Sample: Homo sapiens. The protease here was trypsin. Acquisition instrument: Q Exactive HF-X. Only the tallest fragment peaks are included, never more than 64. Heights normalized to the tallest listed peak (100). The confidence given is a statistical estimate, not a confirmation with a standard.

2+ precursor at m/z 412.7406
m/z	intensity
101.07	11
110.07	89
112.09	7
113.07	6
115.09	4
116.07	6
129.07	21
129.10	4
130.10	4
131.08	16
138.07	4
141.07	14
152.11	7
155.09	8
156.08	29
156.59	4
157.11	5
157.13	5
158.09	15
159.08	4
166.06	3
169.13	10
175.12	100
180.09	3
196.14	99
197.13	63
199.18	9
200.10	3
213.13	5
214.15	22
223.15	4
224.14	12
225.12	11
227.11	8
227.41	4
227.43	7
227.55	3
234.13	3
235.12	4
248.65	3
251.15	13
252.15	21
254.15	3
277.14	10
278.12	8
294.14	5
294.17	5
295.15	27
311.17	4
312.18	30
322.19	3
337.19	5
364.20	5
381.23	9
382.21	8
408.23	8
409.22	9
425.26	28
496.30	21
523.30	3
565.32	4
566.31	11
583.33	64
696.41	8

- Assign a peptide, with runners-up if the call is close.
  1. QLSALHR, firm

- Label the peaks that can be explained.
  101.07 a(1)
110.07 Imm-H
112.09 Imm-R-17
131.08 internal-SA-28
141.07 internal-SA-18
157.11 y(1)-18
158.09 y(1)-17
159.08 internal-SA
175.12 y(1)
214.15 a(2)
223.15 internal-LH-28
224.14 b(2)-18
225.12 b(2)-17
248.65 y(4)^2
251.15 internal-LH
294.17 y(2)-18
295.15 y(2)-17
311.17 b(3)-18
312.18 y(2)
322.19 internal-ALH
382.21 b(4)-18
408.23 y(3)-17
409.22 internal-SALH
425.26 y(3)
496.30 y(4)
565.32 y(5)-18
566.31 y(5)-17
583.33 y(5)
696.41 y(6)

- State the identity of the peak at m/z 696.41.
  It is y(6) at m/z 696.41: the last 6 residues (LSALHR), charge 1+.

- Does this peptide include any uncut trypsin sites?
  Zero missed sites.

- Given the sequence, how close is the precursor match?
  +0.3 ppm, based on a calculated m/z of 412.7405.